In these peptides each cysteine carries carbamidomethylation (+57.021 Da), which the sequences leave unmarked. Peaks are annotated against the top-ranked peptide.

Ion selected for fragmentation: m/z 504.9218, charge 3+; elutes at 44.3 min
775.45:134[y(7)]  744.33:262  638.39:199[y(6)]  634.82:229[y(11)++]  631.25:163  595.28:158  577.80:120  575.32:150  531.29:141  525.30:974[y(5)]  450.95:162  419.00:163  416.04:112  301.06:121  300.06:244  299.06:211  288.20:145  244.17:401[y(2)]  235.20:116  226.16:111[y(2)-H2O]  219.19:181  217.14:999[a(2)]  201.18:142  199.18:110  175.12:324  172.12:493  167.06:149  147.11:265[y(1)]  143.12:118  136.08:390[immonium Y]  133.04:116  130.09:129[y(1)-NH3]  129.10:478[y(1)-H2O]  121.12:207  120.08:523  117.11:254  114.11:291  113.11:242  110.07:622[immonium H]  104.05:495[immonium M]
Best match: MLNTN(+0.98)YHLPPSPK
P(correct): 0.70
Next best: MLN(+0.98)TNYHLPPSPK (prob. 0.25)
These differ only in where the modification sits.
Organism: Homo sapiens
Precursor neutral mass: 1511.744 Da

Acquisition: Source organism: Homo sapiens. The sample: material: kidney tissue; method: LC-MS/MS, Q Exactive HF. enzyme=trypsin. The spectra were recorded with HCD fragmentation.